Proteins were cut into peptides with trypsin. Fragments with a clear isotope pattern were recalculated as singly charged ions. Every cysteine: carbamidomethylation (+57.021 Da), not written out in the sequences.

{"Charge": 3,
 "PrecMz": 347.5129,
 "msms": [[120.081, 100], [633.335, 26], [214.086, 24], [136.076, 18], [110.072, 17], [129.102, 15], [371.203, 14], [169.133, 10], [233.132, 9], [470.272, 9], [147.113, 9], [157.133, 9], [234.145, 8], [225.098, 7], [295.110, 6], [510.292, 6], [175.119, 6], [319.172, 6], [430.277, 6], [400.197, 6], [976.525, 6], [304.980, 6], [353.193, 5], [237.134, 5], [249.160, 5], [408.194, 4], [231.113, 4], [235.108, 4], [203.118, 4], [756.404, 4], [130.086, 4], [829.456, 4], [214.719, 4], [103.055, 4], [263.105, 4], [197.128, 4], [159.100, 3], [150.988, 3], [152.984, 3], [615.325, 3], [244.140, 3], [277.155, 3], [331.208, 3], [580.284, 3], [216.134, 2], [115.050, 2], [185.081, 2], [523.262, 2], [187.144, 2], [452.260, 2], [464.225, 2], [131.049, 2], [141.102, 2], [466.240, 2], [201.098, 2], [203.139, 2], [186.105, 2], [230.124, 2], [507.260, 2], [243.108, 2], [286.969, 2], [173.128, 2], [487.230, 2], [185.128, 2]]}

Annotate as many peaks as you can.
147.11 y1 | 234.15 y2 | 371.20 y3 | 186.11 y3²⁺ | 470.27 y4 | 633.34 y5 | 295.11 b2 | 408.19 b3 | 129.10 y1-H2O | 130.09 y1-NH3 | 216.13 y2-H2O | 353.19 y3-H2O | 452.26 y4-H2O | 615.33 y5-H2O | 829.46 y7-CH4SO | 231.11 b2-CH4SO | 507.26 b4-CH4SO | 225.10 HS internal | 237.13 VH internal | 249.16 IY-CO internal | 277.16 IY internal | 400.20 YVH internal | 487.23 YVHS internal | 523.26 M(ox)IYV internal | 110.07 imm. H | 120.08 imm. F | 136.08 imm. Y

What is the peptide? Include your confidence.
FM(ox)IYVHSK
Estimated probability: 99%

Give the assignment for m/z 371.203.
m/z 371.203: y3, the last 3 residues (HSK), charge 1+.

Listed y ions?
y1, y2, y3, y4 and y5.